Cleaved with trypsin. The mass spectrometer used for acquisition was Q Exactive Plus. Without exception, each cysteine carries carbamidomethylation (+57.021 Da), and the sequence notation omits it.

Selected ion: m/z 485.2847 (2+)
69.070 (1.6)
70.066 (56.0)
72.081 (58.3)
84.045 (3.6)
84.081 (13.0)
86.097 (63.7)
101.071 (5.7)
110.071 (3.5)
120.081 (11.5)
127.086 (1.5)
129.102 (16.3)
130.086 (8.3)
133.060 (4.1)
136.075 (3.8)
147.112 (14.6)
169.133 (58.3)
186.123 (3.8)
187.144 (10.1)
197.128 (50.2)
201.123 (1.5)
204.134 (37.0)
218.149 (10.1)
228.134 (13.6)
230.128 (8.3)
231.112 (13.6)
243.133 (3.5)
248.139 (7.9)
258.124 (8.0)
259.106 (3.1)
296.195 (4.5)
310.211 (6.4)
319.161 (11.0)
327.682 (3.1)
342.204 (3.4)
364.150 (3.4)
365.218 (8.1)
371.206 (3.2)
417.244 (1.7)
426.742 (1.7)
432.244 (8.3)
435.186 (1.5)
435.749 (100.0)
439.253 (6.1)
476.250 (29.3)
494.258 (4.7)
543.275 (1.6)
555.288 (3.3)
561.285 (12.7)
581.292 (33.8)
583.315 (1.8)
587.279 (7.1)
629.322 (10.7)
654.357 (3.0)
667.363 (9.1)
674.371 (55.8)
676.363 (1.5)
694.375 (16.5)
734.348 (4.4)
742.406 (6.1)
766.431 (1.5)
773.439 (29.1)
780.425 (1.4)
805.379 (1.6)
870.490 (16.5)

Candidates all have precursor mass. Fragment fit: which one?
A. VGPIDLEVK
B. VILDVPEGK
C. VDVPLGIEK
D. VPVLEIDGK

VPVLEIDGK, labeled D. Matched fragment ions of the b and y series: 3 for A, 5 for B, 3 for C and 12 for D.

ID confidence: confident
Assigned peaks: 435.749 y8++ | 86.097 imm. L/I | 169.133 a2 | 72.081 imm. V | 70.066 imm. P | 674.371 y6 | 197.128 b2 | 204.134 y2 | 773.439 y7 | 870.490 y8 | 129.102 y1-H2O | 147.112 y1 | 84.081 imm. K-NH3 | 561.285 y5 | 319.161 y3 | 667.363 int(PVLEID) | 432.244 y4 | 130.086 y1-NH3 | 310.211 int(PVL) | 439.253 int(PVLE) | 296.195 b3 | 186.123 y2-H2O | 84.045 imm. E-H2O | 243.133 int(LE) | 342.204 int(VLE) | 426.742 y8-H2O++ | 543.275 y5-H2O | 766.431 b7